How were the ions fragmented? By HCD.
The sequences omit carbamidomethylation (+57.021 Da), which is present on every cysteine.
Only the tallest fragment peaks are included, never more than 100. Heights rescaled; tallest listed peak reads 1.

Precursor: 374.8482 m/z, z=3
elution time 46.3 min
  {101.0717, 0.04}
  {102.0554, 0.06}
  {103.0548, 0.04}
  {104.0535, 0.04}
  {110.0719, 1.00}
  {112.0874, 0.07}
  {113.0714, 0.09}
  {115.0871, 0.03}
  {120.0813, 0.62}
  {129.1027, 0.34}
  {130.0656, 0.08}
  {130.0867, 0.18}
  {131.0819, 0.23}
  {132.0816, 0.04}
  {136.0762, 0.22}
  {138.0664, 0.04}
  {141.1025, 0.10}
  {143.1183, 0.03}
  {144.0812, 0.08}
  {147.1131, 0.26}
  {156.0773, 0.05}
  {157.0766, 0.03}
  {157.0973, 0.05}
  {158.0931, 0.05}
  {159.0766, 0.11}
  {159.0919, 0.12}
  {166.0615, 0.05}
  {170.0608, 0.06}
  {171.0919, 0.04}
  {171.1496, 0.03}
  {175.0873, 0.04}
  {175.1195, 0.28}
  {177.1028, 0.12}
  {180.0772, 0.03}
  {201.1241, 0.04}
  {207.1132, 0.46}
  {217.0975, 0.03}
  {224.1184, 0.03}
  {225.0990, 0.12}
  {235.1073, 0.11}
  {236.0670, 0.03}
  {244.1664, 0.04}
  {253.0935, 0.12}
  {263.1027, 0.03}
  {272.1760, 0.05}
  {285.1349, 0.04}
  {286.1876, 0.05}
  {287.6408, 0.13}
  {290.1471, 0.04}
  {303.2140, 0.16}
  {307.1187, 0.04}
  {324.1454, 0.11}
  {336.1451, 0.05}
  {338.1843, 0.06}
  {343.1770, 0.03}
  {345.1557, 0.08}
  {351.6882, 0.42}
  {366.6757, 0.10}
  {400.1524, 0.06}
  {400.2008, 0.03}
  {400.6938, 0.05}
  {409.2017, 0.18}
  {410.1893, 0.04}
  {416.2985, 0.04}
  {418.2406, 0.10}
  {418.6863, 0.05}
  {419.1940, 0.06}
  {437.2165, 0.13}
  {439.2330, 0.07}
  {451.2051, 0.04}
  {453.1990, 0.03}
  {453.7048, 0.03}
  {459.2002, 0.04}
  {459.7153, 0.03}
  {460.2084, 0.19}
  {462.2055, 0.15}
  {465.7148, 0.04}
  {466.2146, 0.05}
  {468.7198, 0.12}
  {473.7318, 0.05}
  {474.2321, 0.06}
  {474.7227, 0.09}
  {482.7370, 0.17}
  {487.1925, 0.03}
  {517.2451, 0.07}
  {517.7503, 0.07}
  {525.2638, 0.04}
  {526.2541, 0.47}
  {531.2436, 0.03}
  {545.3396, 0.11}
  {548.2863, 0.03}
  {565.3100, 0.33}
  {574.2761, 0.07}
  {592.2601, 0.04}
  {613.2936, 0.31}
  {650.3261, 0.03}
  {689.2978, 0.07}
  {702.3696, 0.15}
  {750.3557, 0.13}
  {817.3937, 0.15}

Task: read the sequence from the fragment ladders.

A precursor at m/z 374.8482 with charge 3+ means a neutral mass of 1121.523 Da.

Stepping through the y ions from the C-terminus, beginning from water plus a proton (19.018):
y1 147.1131: +128.0953 = K
y2 303.2140: +156.1009 = R
y3 418.2406: +115.0266 = D
y4 565.3100: +147.0694 = F
y5 702.3696: +137.0596 = H
y6 817.3937: +115.0241 = perhaps D
MH+ minus the last y ion: 305.14 = a gap (residues unknown)

These singly charged ions give only part of the sequence: [305.14 Da][115.0241 Da]HFDRK.

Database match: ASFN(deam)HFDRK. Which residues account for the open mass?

ASF accounts for the 305.14 gap (calc. 305.138).
N(deam) accounts for the 115.0241 gap (calc. 115.027).
Total: 1121.525 Da calculated, 1121.523 Da from the precursor.

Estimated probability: 99%
Peaks accounted for: 147.1131 y1; 303.2140 y2; 418.2406 y3; 565.3100 y4; 702.3696 y5; 351.6882 y5++; 817.3937 y6; 409.2017 y6++; 482.7370 y7++; 526.2541 y8++; 159.0766 b2; 129.1027 y1-H2O; 130.0867 y1-NH3; 286.1876 y2-NH3; 548.2863 y4-NH3; 343.1770 y5-NH3++; 400.2008 y6-H2O++; 473.7318 y7-H2O++; 517.2451 y8-H2O++; 131.0819 a2; 207.1132 int(SF-CO); 217.0975 int(SF-H2O); 225.0990 int(N(deam)H-CO); 235.1073 int(SF); 253.0935 int(N(deam)H); 263.1027 int(FN(deam)); 285.1349 int(HF); 487.1925 int(SFN(deam)H); 110.0719 immonium H; 112.0874 immonium R-NH3; 120.0813 immonium F; 474.2321 y7-H2O++ isotope; 517.7503 y8-H2O++ isotope